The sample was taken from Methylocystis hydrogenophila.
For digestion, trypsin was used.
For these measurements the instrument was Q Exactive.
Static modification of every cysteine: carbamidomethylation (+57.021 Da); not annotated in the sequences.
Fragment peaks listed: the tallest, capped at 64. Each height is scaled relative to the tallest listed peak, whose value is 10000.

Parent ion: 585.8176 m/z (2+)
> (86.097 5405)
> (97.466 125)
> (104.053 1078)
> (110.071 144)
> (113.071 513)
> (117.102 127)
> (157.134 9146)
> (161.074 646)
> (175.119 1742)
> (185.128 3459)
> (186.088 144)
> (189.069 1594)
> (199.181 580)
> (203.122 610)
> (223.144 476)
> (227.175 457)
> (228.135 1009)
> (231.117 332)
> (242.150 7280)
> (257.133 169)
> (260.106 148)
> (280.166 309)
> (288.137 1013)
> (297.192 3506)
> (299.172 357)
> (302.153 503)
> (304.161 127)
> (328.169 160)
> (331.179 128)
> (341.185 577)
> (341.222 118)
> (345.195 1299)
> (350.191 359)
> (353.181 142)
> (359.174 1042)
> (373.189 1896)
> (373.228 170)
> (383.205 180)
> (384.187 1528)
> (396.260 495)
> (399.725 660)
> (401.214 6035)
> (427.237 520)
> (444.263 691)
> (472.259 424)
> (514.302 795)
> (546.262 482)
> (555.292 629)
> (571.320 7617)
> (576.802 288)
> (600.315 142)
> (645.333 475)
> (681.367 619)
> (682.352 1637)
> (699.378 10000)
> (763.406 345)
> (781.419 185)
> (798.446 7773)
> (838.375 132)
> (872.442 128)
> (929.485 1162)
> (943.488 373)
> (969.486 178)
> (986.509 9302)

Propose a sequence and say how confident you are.
ALGMVQGLPER
Posterior probability: 0.99

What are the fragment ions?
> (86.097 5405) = L/I immonium
> (97.466 125) = ?
> (104.053 1078) = M immonium
> (110.071 144) = ?
> (113.071 513) = ?
> (117.102 127) = ?
> (157.134 9146) = a2+
> (161.074 646) = int. GM-CO
> (175.119 1742) = y1+
> (185.128 3459) = b2+
> (186.088 144) = int. QG
> (189.069 1594) = int. GM
> (199.181 580) = ?
> (203.122 610) = int. MV-CO
> (223.144 476) = ?
> (227.175 457) = ?
> (228.135 1009) = int. VQ
> (231.117 332) = int. MV
> (242.150 7280) = b3+
> (257.133 169) = ?
> (260.106 148) = ?
> (280.166 309) = ?
> (288.137 1013) = int. GMV
> (297.192 3506) = ?
> (299.172 357) = int. QGL
> (302.153 503) = int. LGM
> (304.161 127) = y2+
> (328.169 160) = ?
> (331.179 128) = ?
> (341.185 577) = y6-H2O++
> (341.222 118) = ?
> (345.195 1299) = a4+
> (350.191 359) = y6++
> (353.181 142) = ?
> (359.174 1042) = int. MVQ
> (373.189 1896) = b4+
> (373.228 170) = ?
> (383.205 180) = y3-H2O+
> (384.187 1528) = y3-NH3+
> (396.260 495) = ?
> (399.725 660) = y7++
> (401.214 6035) = y3+
> (427.237 520) = ?
> (444.263 691) = a5+
> (472.259 424) = b5+
> (514.302 795) = y4+
> (546.262 482) = ?
> (555.292 629) = ?
> (571.320 7617) = y5+
> (576.802 288) = ?
> (600.315 142) = b6+
> (645.333 475) = ?
> (681.367 619) = y6-H2O+
> (682.352 1637) = y6-NH3+
> (699.378 10000) = y6+
> (763.406 345) = ?
> (781.419 185) = y7-NH3+
> (798.446 7773) = y7+
> (838.375 132) = ?
> (872.442 128) = ?
> (929.485 1162) = y8+
> (943.488 373) = ?
> (969.486 178) = y9-NH3+
> (986.509 9302) = y9+